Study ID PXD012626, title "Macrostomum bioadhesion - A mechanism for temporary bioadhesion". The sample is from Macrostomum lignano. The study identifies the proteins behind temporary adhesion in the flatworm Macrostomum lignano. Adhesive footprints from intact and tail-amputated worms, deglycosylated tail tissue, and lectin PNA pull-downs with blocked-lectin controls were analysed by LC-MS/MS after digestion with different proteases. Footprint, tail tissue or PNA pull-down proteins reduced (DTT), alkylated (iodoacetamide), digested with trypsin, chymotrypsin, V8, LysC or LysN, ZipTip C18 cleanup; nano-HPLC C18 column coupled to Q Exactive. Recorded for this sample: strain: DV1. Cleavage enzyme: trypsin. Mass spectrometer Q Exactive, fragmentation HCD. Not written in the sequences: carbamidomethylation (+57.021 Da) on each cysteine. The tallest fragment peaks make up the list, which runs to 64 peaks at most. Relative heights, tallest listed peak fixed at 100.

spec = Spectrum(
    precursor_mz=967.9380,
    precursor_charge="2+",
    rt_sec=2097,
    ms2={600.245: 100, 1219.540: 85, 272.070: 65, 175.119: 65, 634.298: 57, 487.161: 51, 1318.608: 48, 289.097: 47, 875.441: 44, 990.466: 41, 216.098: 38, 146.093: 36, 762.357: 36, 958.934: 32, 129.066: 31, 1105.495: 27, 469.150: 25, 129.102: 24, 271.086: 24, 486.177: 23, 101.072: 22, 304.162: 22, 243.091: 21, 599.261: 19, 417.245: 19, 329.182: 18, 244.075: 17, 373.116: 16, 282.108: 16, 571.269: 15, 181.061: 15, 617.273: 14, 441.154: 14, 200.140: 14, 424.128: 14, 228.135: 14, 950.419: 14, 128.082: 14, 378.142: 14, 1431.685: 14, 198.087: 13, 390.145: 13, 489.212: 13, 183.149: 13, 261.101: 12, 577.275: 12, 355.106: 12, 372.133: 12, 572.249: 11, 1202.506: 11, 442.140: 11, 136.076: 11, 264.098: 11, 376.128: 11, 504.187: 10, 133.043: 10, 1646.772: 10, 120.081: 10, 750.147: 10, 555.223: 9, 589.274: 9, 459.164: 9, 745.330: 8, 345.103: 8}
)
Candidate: QCTNLVNDDIQGCIER
Confidence in the match: very strong, 99%
Error: -0.4 ppm; Intensity explained: 75%; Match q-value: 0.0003; Measured neutral mass: 1933.861 Da
Peak assignments:
a1: 101.072
Imm-C(cam): 133.043
y1: 175.119
TN-18 internal: 198.087
NL-28 internal: 200.140
TN internal: 216.098
NL internal: 228.135
a2: 261.101
b2-18: 271.086
b2-17: 272.070
b2: 289.097
y2: 304.162
TNL internal: 329.182
NDD internal: 345.103
b3-18: 372.133
b3-17: 373.116
CTN internal: 376.128
b3: 390.145
y3: 417.245
b4-18: 486.177
b4-17: 487.161
CTNL internal: 489.212
b4: 504.187
y4: 577.275
a5: 589.274
b5-18: 599.261
b5-17: 600.245
b5: 617.273
y5: 634.298
y6-17: 745.330
y6: 762.357
y7: 875.441
precursor-18^2: 958.934
y8: 990.466
y9: 1105.495
y10-17: 1202.506
y10: 1219.540
y11: 1318.608
y12: 1431.685
y14: 1646.772